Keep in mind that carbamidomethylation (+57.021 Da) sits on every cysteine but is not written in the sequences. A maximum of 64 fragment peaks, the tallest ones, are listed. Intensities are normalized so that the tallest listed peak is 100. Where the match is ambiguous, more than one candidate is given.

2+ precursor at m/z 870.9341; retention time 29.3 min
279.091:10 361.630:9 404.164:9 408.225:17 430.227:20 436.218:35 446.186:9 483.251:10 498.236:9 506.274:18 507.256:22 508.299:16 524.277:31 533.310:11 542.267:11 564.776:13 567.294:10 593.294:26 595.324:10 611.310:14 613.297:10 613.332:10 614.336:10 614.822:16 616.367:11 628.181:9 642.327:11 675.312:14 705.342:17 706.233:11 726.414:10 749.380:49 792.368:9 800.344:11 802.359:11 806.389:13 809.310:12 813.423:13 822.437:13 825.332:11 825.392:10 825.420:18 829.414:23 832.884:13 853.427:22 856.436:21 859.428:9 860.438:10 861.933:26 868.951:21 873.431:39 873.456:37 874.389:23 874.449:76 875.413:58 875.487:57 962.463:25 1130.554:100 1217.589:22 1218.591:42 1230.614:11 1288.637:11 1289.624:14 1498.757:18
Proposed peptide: QNPLASPAPSYSQPQR
Estimated confidence: highly likely
Other possibilities: none
Calculated monoisotopic mass: 1739.8591 Da
Error: -3.1 ppm
Backbone bonds with an ion: 5 of 15
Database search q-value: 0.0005
Assigned peaks:
436.218	b4-17
506.274	b5-18
507.256	b5-17
524.277	b5
593.294	b6-18
611.310	b6
859.428	b9-17
860.438	b9-17 iso1
861.933	p-18(2+)
962.463	y8
1130.554	y10
1217.589	y11
1288.637	y12
1498.757	y14

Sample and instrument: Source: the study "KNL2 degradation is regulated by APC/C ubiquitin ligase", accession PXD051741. Taxonomy: Arabidopsis thaliana. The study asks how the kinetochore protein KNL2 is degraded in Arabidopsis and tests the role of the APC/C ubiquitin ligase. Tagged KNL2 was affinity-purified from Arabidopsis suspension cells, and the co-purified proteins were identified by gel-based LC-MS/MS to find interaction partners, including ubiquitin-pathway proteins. Recorded for this sample: extract: IgG bead affinity purification, in-gel tryptic digest. The digesting enzyme was trypsin. The mass spectrometer was maXis.